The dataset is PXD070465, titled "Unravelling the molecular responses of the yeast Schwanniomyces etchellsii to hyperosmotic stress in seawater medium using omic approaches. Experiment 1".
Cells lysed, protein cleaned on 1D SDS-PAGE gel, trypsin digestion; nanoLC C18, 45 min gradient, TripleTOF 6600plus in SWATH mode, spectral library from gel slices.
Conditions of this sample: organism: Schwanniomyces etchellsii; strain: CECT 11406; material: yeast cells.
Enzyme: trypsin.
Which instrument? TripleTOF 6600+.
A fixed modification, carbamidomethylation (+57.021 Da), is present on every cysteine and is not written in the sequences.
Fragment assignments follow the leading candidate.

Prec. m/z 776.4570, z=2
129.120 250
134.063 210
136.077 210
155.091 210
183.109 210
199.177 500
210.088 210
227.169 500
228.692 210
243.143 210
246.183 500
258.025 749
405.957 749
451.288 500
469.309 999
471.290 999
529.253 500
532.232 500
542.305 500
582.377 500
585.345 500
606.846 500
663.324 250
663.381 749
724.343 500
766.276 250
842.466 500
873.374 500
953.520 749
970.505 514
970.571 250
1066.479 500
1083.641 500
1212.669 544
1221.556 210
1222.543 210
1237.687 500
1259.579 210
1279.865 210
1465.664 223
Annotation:
246.183 → y2 +VK
471.290 → y4 +PQ
585.345 → y5 +N
842.466 → y7 +EK
1083.641 → y9 +IQ
542.305 → y9(2+)
1212.669 → y10 +E
606.846 → y10(2+)
663.381 → y11(2+) +L
469.309 → b4
582.377 → b5 +I
953.520 → y8-17
451.288 → b4-18
199.177 → a2
Peptide call: LILEIQEKNPQVK
ID confidence: 99%
Modified residues: none | Chemical formula: C70H122N18O21 | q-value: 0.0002 | Precursor neutral mass: 1550.899 Da